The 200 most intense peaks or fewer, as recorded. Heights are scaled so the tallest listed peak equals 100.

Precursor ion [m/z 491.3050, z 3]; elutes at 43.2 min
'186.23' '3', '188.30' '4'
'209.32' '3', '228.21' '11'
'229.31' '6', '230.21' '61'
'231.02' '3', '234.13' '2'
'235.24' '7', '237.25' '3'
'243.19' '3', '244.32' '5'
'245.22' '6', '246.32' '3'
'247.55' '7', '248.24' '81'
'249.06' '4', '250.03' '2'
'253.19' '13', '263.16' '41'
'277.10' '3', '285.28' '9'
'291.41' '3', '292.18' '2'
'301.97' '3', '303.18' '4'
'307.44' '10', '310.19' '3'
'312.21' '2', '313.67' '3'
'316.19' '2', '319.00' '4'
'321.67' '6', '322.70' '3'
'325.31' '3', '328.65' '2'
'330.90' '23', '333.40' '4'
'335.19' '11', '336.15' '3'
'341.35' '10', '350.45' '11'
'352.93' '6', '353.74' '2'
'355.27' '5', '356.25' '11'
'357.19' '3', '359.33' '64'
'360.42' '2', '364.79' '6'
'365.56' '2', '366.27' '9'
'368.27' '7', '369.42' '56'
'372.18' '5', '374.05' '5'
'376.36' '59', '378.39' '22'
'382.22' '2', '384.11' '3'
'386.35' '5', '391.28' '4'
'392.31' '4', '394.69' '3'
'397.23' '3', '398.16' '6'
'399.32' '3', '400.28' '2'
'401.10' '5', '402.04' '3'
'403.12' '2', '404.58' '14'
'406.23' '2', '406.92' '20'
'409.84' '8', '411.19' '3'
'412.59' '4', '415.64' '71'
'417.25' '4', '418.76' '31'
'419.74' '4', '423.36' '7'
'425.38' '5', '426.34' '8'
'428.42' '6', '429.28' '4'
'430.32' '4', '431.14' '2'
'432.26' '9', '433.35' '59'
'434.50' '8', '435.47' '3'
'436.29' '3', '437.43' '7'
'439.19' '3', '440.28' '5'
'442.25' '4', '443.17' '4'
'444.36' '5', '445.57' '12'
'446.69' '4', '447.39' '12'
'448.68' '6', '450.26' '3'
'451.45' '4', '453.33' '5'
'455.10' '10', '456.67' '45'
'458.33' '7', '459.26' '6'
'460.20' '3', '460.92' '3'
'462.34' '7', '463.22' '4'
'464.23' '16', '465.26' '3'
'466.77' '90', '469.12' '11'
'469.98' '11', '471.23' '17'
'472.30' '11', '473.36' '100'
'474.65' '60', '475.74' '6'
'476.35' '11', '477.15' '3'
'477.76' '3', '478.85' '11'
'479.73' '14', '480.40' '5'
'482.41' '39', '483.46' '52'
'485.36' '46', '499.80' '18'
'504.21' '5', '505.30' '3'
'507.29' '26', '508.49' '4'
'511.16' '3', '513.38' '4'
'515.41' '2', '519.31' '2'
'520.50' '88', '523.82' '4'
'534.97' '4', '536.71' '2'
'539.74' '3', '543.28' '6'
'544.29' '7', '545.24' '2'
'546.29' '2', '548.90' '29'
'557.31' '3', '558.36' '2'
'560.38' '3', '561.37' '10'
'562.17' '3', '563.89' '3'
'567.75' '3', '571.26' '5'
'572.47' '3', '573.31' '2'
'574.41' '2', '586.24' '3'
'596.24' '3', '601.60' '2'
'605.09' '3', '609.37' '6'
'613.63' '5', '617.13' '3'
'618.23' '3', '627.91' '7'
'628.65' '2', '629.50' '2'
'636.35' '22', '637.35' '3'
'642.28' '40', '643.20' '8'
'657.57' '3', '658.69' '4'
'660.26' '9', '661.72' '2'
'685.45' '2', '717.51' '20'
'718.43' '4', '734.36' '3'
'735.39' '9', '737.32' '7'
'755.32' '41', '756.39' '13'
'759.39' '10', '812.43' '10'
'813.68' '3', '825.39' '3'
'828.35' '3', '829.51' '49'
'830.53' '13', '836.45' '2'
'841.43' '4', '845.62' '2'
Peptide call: (tmt)-NAGAVIGK(ac)GGK(tmt), secure
Mods: a TMT 6/10/11-plex tag on the N-terminus, acetylation on K8 and a TMT 6/10/11-plex tag on K11
Molecular formula: C59[13C]8H116N16[15N]2O18
Theoretical neutral mass: 1470.8924 Da
Error: +0.5 ppm
Matched intensity: 27%
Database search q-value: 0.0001
Protein match: Heterogeneous nuclear ribonucleoprotein K (HNRNPK, P61978)
Residues: 53-63
Residues the ladder does not order: N1-V5, K8-G9
Peak labels: b9^2 at 520.50 | y5^2 at 359.33 | y2 at 433.35 | y1 at 376.36 | b6-18^2 at 369.42 | p-18^3 at 485.36 | b6 at 755.32 | b5 at 642.28 | b10^2 at 548.90 | y4^2 at 330.90 | b6^2 at 378.39 | y5 at 717.51 | b7^2 at 406.92 | b6 isotope at 756.39 | b7 at 812.43 | y2 isotope at 434.50 | b5 isotope at 643.20 | y5 isotope at 718.43

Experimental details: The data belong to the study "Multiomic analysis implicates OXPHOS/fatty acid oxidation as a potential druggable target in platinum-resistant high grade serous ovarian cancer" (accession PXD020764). Derived from Homo sapiens. Conditions of this sample: material: cells; health: high grade serous ovarian cancer; extract: acetyl-lysine peptide enrichment (acetylome); multiplexed conditions: cell line pairs (platinum-sensitive and resistant), carboplatin 8 h, 24 h or vehicle, plus bridge channel. The proteins underwent trypsin digestion. For these measurements the instrument was Orbitrap Fusion and fragmentation was done by CID. Fragment tolerance: 0.5 m/z.